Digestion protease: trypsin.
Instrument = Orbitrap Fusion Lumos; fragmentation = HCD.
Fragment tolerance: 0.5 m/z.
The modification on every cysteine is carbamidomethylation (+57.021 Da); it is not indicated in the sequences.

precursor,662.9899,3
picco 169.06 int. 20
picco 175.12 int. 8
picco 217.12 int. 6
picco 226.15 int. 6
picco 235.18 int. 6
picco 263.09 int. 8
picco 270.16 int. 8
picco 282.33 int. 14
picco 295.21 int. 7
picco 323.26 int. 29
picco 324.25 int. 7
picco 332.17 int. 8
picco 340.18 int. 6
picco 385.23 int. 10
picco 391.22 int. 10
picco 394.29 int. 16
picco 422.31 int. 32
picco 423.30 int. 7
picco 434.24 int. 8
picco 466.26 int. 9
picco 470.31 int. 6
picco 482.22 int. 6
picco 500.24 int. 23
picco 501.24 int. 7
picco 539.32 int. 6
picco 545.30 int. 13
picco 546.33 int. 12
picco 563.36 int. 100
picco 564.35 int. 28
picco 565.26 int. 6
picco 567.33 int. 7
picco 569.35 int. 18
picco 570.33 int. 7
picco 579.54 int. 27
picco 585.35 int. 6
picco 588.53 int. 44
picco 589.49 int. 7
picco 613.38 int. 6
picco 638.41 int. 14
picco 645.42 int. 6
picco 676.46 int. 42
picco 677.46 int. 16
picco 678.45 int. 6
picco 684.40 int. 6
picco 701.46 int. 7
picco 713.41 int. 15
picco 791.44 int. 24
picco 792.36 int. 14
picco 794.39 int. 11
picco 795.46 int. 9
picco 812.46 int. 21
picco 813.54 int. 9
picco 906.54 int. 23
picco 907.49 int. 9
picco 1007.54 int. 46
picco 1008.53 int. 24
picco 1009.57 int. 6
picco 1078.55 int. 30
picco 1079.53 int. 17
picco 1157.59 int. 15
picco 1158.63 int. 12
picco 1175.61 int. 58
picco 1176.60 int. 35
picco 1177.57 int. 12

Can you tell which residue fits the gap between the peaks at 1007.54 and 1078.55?
Taking the difference yields 71.01, in agreement with alanine (A), residue mass 71.04.

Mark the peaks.
175.12 [y(1)] | 235.18 [a(2)] | 263.09 [b(2)] | 282.33 [y(4) 2+] | 391.22 [b(3)] | 466.26 [y(3)] | 470.31 [b(4)-H2O] | 545.30 [b(5)] | 563.36 [y(4)] | 564.35 [y(4) isotope] | 579.54 [y(10)-H2O 2+] | 588.53 [y(10) 2+] | 676.46 [y(5)] | 677.46 [y(5) isotope] | 713.41 [b(7)] | 791.44 [y(6)] | 792.36 [y(6) isotope] | 794.39 [b(8)-H2O] | 812.46 [b(8)] | 813.54 [b(8) isotope] | 906.54 [y(7)] | 907.49 [y(7) isotope] | 1007.54 [y(8)] | 1008.53 [y(8) isotope] | 1078.55 [y(9)] | 1079.53 [y(9) isotope] | 1157.59 [y(10)-H2O] | 1158.63 [y(10)-H2O isotope] | 1175.61 [y(10)] | 1176.60 [y(10) isotope]

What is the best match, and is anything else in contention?
FDQPGPAVPATDDLPYQR
Confidence in the match: 0.99